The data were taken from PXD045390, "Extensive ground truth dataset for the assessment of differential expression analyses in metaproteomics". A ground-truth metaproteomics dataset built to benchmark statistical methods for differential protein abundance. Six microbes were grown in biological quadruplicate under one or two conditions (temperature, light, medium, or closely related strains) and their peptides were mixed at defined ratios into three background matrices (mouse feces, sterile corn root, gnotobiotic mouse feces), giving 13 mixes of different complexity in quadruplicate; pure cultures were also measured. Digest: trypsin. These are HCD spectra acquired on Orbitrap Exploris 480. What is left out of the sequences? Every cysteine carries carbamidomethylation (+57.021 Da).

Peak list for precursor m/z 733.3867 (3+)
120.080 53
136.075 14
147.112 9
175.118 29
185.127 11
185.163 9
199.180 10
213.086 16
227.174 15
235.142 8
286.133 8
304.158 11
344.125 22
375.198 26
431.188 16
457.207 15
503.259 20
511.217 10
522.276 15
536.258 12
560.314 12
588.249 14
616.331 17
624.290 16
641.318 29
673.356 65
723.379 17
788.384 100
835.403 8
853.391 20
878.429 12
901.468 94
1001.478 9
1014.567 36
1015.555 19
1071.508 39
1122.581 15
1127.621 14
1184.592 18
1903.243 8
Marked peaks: 175.12 y1+ +R | 304.16 y2+ +E | 375.20 y3+ +A | 503.26 y4+ +Q | 616.33 y5+ +L | 673.36 y6+ +G | 788.38 y7+ +D | 901.47 y8+ +L | 1014.57 y9+ +L | 1127.62 y10+ +L | 641.32 b6+ | 853.39 b8+ +PD | 1071.51 b10+ +FA | 1184.59 b11+ +L | 511.22 b5-NH3+ | 624.29 b6-NH3+ | 835.40 b8-H2O+ | 185.13 int. AL | 199.18 int. LL-CO | 213.09 int. PD | 227.17 int. LL | 431.19 int. PDFA | 120.08 imm. F
Call: QNDLGLPDFALLLDGLQAER (99%)
PTMs: none | Molecular formula: C97H156N26O32 | Calculated mass: 2197.1379 Da | Error: +0.2 ppm | Bond coverage: 12 of 19 | Observed mass: 2197.138 Da | Residues whose order the peaks leave open: Q1-L6, P7-D8, F9-A10